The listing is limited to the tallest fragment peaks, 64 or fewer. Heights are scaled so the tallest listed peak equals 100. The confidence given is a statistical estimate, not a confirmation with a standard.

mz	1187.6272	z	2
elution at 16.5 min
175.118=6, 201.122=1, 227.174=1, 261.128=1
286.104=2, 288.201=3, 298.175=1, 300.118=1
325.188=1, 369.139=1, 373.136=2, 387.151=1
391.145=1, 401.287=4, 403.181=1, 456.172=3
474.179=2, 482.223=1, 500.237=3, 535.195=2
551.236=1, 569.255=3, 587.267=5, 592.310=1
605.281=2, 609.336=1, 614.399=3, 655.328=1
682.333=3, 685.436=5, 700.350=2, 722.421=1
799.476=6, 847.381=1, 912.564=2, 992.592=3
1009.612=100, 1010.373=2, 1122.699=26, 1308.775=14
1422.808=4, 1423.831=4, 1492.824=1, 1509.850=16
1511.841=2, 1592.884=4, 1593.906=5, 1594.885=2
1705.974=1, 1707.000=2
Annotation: 175.12: y1, 201.12: b2, 227.17: int. LL, 261.13: int. LM(+15.99), 288.20: y2, 325.19: int. PLN, 391.15: int. SSDT, 401.29: y3, 403.18: b4, 535.20: int. M(+15.99)SNW, 587.27: b6-H2O, 605.28: b6, 609.34: int. PLNANV, 614.40: y5, 685.44: y6, 700.35: b7-H2O, 799.48: y7, 847.38: b8-H2O, 912.56: y8, 992.59: y9-NH3, 1009.61: y9, 1122.70: y10, 1308.78: y11, 1422.81: y12, 1492.82: y13-NH3, 1509.85: y13, 1592.88: y14-CH4SO, 1705.97: y15-CH4SO
Peptide: LSSDTTLM(+15.99)SNWLPLNANVLLR
Match probability: 0.99
Modifications: oxidation on M8
Formula: C104H172N28O33S
Calculated mass: 2373.2362 Da
Explained intensity: 83%
Cleavages seen: 15 of 20
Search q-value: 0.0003
Measured neutral mass: 2373.240 Da

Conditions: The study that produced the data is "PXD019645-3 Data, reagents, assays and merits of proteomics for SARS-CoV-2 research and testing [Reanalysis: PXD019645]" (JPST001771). The study provides deep proteomes of cell line models used in SARS-CoV-2 research (Calu-3, Caco-2, ACE2-transfected A549, Vero E6) and follows proteome changes upon SARS-CoV-2 infection of Vero E6 cells. It also builds spectral libraries for DIA and PRM assays of viral proteins. Digestion of the proteins employed trypsin. The mass spectrometer used for acquisition was Orbitrap Fusion Lumos.